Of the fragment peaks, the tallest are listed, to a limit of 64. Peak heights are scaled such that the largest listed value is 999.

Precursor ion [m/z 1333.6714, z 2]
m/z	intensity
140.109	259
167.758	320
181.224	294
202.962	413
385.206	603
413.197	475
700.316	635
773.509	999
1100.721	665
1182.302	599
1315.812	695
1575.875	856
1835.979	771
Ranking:
1) SPDLSEAMEMMESQTLLLTLLSVK	high
Molecular formula: C114H196N26O40S3
Intensity explained: 75%
Order not fixed by the main ion series: S1-L4, S5-A7, E9-M10, M11-E12, S13-Q14, T15-L17, L18-K24
Assigned peaks:
mz,ion
385.206,a4
413.197,b4
700.316,b7
773.509,y7
1100.721,y10
1315.812,y12
1575.875,y14
1835.979,y16

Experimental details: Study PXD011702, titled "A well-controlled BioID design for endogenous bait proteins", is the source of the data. In terms of species, the sample is from Homo sapiens. HCT116 cells, doxorubicin 1 µM and biotin 50 µM for 24 h, RIPA lysis, streptavidin bead enrichment of biotinylated proteins, on-bead trypsin digestion, label-free LC-MS/MS on Q Exactive (HCD). Experimental condition: strain: HCT116; material: cells; treatment: doxorubicin and biotin; dose: doxorubicin 1 µM; biotin 50 µM; time: 24 h; medium: McCoy's 5A with dialyzed FBS; extract: streptavidin enrichment of biotinylated proteins. The digest was prepared with trypsin. The spectra were recorded on Q Exactive. Where isotope peaks gave a fragment's charge, it was converted to its singly charged m/z.